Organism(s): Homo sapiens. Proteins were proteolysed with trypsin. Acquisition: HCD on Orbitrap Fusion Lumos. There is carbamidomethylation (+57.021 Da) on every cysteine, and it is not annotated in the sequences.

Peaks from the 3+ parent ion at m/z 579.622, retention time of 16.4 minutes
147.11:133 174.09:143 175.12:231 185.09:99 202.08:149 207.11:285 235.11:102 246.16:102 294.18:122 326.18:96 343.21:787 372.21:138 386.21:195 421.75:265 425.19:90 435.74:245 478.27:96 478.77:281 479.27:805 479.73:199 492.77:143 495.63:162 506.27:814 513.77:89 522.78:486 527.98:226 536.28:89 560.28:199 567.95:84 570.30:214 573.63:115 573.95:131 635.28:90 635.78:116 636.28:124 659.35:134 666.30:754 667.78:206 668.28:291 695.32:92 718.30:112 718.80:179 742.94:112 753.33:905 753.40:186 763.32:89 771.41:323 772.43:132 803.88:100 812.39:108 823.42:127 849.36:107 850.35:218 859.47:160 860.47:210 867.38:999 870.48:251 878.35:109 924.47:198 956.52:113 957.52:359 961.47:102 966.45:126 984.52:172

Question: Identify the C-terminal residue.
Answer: The residue is arginine (R).

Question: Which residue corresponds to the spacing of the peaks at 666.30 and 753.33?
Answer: The gap is 87.03, which matches serine (S), residue mass 87.03.

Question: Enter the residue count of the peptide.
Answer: It contains 15 residues.

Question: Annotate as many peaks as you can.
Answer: internal-NS-CO (174.09) | y1 (175.12) | internal-NS (202.08) | internal-SF-CO (207.11) | internal-SF (235.11) | y2 (246.16) | y3-NH3 (326.18) | y3 (343.21) | b7++ (386.21) | y7-H2O++ (425.19) | b8++ (435.74) | b9++ (492.77) | y4 (506.27) | b10++ (536.28) | y5 (666.30) | y6 (753.33) | b7-H2O (753.40) | b7 (771.41) | y14-NH3++ (803.88) | y14++ (812.39) | y7-H2O (849.36) | y7-NH3 (850.35) | y7 (867.38) | b8 (870.48) | y8 (966.45) | b9 (984.52)

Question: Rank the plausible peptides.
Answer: LKGHTSFVNSCYPAR
Estimated confidence: secure, 99%
Alternative assignments: none found

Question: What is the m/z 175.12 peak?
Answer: The ion y1 gives the peak at m/z 175.12; it corresponds to the last residue (R), charge 1+.

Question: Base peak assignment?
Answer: For m/z 867.38, the assignment is y7: the last 7 residues (NSCYPAR), charge 1+.

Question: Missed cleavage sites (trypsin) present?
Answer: Count: 1. Location: after K2.